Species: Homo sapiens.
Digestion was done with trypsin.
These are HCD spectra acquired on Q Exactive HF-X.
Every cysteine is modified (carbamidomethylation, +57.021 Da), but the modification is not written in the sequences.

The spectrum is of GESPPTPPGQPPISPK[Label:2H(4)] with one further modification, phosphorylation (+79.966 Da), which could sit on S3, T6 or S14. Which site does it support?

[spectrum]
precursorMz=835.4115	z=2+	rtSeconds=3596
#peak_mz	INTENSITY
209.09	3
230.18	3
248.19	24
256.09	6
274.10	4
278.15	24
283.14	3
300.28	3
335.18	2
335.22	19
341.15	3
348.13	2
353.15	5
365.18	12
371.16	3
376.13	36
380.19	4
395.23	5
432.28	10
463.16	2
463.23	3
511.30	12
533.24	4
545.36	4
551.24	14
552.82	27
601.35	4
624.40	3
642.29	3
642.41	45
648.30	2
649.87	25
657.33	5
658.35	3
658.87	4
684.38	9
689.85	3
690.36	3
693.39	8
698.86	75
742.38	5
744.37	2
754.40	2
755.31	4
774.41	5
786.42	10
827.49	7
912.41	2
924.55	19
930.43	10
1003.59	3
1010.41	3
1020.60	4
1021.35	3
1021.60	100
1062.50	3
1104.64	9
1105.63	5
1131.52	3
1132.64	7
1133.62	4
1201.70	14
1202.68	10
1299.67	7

The peptide is GESPPT[Phospho]PPGQPPISPK[Label:2H(4)]; the site is T6. The assignment to T6 agrees with b3 at 274.10, y13^2 at 698.86 and y12 at 1299.67, while the assignment to S3 does not. The ion evidence from y6 at 642.41, y9 at 924.55 and y10 at 1021.60 matches a modified T6 and not a modification on S14.

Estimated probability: 99%
Matched peaks:
248.19 y2 +PK[Label:2H(4)]
335.22 y3 +S
545.36 y5 +PI
642.41 y6 +P
827.49 y8 +GQ
924.55 y9 +P
1021.60 y10 +P
511.30 y10^2
1299.67 y12 +PT[Phospho]
698.86 y13^2 +P
742.38 y14^2 +S
274.10 b3 +GES
371.16 b4 +P
230.18 y2-18
624.40 y6-18
1003.59 y10-18
1104.64 y11-98
552.82 y11-98^2
1201.70 y12-98
601.35 y12-98^2
649.87 y13-98^2
689.85 y13-18^2
693.39 y14-98^2
256.09 b3-18
353.15 b4-18
551.24 b6-98
648.30 b7-98
930.43 b10-98
1010.41 b10-18
786.42 parent-98^2
283.14 int PGQ
376.13 int PPT[Phospho]
380.19 int PPGQ
395.23 int PPIS
463.16 int SPPT[Phospho]
690.36 y13-18^2 isotope